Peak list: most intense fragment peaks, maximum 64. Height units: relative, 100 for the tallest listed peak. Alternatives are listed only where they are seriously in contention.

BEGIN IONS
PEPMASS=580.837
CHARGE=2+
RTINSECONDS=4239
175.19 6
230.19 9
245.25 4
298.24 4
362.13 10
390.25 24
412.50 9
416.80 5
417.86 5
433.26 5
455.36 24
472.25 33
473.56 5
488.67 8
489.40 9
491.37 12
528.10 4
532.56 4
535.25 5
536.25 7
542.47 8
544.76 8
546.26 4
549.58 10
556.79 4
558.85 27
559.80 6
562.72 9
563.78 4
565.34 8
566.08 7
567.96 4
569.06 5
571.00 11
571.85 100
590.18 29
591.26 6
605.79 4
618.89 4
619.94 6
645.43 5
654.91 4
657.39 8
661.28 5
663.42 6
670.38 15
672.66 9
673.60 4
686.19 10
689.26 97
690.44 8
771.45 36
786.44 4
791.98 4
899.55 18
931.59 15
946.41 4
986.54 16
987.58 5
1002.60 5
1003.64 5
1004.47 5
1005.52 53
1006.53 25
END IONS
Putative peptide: [TMT6plex]-C[Carbamidomethyl]TVVPLSR - high
Chemical formula: C47[13C]4H90N13[15N]O14S
Calculated mass: 1159.6586 Da
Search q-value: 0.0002
Protein match: HECT E3 ubiquitin ligase (PAPYR_1323, A0ABQ8UTH5)
Species: Paratrimastix pyriformis
Measured neutral mass: 1159.659 Da
Residues the ladder does not order: none
Peak identities: 175.19 (y1) | 472.25 (y4) | 670.38 (y6) | 771.45 (y7) | 390.25 (b1) | 491.37 (b2) | 590.18 (b3) | 689.26 (b4) | 786.44 (b5) | 899.55 (b6) | 986.54 (b7) | 455.36 (y4-17) | 362.13 (a1) | 571.85 (parent-18^2+) | 591.26 (b3 isotope) | 690.44 (b4 isotope) | 987.58 (b7 isotope)

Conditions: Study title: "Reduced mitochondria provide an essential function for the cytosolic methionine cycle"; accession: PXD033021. Sample: Paratrimastix pyriformis. Sample details: material: cells; tmt channels: differential centrifugation subcellular fractions (LOPIT). Digestion was done with trypsin. Instrument: Orbitrap Fusion (fragmentation by CID). The fragment scans are low resolution (about ±0.5 m/z).